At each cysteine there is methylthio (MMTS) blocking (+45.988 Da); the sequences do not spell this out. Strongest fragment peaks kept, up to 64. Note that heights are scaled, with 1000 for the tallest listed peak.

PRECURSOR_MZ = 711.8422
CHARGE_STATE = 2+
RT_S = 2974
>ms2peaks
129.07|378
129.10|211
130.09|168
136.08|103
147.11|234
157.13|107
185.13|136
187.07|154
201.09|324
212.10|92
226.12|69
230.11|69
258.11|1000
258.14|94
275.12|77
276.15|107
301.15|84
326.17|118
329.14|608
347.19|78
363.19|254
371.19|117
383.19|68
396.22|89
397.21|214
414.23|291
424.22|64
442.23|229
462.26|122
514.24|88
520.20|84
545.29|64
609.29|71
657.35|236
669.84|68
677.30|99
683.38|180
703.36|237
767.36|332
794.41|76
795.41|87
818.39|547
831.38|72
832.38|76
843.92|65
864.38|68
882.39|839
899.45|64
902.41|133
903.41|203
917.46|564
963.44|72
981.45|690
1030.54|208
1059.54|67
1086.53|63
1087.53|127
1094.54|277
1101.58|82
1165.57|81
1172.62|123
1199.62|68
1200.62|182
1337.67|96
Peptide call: AGEALVDGTM(+15.99)VSEK
Confidence: 0.99
Modifications: oxidation on M10 | Chemical formula: C58H99N15O24S | Error: -0.7 ppm | Intensity explained: 74% | Bond coverage: 11 of 13 | Protein match: TATA element modulatory factor 1 TATA binding domain-containing protein (AXG93_3017s1040, A0A176WHG9) | Organism: Marchantia polymorpha | Precursor neutral mass: 1421.670 Da
Peaks accounted for:
ion	m/z
b2	129.07
y1-H2O	129.10
y1-NH3	130.09
y1	147.11
AL-CO internal	157.13
AL internal	185.13
GE internal	187.07
EA internal	201.09
a3	230.11
b3	258.11
y2-H2O	258.14
y2	276.15
a4	301.15
b4	329.14
y3	363.19
GEAL internal	371.19
a5	414.23
b5-H2O	424.22
b5	442.23
y4	462.26
y5-CH4SO	545.29
y5	609.29
y7-CH4SO	703.36
y7	767.36
y8-CH4SO	818.39
y8-H2O	864.38
y8	882.39
y9-CH4SO	917.46
y9-H2O	963.44
y9	981.45
y10-CH4SO	1030.54
y10	1094.54
y11-CH4SO	1101.58
y11	1165.57
Likely also present: RDQNYPGAIAIHHPNVAEK, 3+, precursor 710.70. Ions: y3 347.19, b4 514.24, y6 657.35, b5 677.30, y7 794.41, b7 831.38, b8 902.41, b10 1086.53, b11 1199.62

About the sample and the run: Organism of origin: Marchantia polymorpha. Protease used: trypsin. Fragmentation was carried out by HCD, with Orbitrap Exploris 480 as the instrument.